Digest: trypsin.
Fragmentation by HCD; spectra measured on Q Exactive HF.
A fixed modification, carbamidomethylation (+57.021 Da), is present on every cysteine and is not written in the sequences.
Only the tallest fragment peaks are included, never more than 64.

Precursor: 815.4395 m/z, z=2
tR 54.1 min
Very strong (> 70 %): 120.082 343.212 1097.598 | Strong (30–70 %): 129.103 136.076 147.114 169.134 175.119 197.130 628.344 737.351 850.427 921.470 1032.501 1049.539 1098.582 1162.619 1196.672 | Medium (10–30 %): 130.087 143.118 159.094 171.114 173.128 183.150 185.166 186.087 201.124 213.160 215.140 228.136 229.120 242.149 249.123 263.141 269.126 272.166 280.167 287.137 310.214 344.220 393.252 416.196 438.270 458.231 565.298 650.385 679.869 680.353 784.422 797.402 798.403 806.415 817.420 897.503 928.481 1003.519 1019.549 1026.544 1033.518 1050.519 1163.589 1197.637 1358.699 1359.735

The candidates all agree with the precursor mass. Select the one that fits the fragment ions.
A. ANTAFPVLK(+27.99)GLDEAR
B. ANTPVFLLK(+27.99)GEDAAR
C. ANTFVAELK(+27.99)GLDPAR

C = ANTFVAELK(+27.99)GLDPAR. Ion types: b and y; matched: 4 for A, 3 for B and 11 for C.

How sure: probable, 90%
Peak labels: 120.082 (imm. F) | 175.119 (y1) | 186.087 (b2) | 269.126 (b3-H2O) | 287.137 (b3) | 343.212 (y3) | 416.196 (b4-H2O) | 458.231 (y4) | 628.344 (y6) | 784.422 (y7) | 806.415 (precursor-H2O++) | 897.503 (y8) | 1026.544 (y9) | 1097.598 (y10) | 1196.672 (y11)